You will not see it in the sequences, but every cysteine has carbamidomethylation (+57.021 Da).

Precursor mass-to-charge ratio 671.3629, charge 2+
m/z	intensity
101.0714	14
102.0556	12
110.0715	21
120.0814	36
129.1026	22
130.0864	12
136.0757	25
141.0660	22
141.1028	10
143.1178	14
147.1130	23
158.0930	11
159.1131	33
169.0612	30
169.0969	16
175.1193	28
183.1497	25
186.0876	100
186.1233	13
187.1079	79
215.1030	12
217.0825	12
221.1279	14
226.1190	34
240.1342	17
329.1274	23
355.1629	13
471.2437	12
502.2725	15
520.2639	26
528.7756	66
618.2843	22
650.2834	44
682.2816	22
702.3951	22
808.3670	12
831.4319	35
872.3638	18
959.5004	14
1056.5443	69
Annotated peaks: y1 +R at 175.1193, y4 +AQQ at 502.2725, y6 +SL at 702.3951, y7 +E at 831.4319, y8 +Q at 959.5004, y9 +P at 1056.5443, y9^2 at 528.7756, b2 +SV at 187.1079, y1-NH3 at 158.0930, y8-H2O^2 at 471.2437, y9-NH3^2 at 520.2639, b2-H2O at 169.0969, a2 at 159.1131, internal-ES at 217.0825, internal-PQ at 226.1190, internal-PQE at 355.1629, Q immonium at 101.0714, E immonium at 102.0556
Proposed peptide: SVVPQESLAQQR (very high)
Elemental formula: C56H96N18O20
Monoisotopic mass: 1340.7048 Da
Error: +4.8 ppm
Matched intensity: 49%
Backbone bonds with an ion: 7 of 11
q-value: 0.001
Protein match: GTP-binding protein cgp-1 (cgp-1, Q18905)
Organism: Caenorhabditis elegans
Measured neutral mass: 1340.711 Da
Residues whose order the peaks leave open: S1-V2, S7-L8, A9-Q11

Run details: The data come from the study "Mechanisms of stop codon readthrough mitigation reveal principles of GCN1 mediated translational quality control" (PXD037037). Species listed for the study: Caenorhabditis elegans and Homo sapiens. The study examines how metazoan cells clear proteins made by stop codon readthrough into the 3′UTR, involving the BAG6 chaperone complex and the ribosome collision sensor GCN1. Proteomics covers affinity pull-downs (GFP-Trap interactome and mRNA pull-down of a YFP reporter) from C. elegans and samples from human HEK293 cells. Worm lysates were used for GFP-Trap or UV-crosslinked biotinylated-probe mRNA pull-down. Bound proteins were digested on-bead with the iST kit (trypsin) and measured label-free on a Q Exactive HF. Protease for the digest: trypsin. Spectra were acquired by HCD fragmentation; the instrument was Q Exactive HF.